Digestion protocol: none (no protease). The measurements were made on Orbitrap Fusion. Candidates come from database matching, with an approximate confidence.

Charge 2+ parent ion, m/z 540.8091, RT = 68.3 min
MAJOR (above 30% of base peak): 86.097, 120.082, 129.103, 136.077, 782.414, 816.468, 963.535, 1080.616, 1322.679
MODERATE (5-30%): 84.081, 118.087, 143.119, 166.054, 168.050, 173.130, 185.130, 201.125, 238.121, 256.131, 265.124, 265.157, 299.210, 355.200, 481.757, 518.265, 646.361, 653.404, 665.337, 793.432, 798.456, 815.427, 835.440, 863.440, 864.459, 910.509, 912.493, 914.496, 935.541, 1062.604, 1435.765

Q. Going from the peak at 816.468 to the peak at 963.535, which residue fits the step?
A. They sit 147.067 apart, and that matches phenylalanine (F) (residue mass 147.068).

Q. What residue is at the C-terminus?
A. V = valine.

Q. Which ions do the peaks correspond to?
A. 84.081 [imm. K-NH3] | 86.097 [imm. L/I] | 118.087 [y1] | 120.082 [imm. F] | 136.077 [imm. Y] | 143.119 [a2] | 173.130 [int. TV-CO] | 201.125 [int. TV] | 238.121 [int. PGT-H2O] | 256.131 [int. PGT] | 265.157 [y2] | 299.210 [b3] | 355.200 [int. PGTV] | 518.265 [int. PGTVY] | 653.404 [b7] | 665.337 [int. PGTVYF] | 782.414 [y7] | 798.456 [b8-H2O] | 816.468 [b8] | 910.509 [y8] | 935.541 [a9] | 963.535 [b9] | 1080.616 [prec]

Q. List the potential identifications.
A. GLKPGTVYFV
Posterior probability: 99%

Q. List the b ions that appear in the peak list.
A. b3, b7, b8 and b9.

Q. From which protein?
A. Cytokine receptor-like factor 1 (CRLF1, O75462), residues 300 to 309.

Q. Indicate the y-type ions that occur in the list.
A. y1, y2, y7 and y8.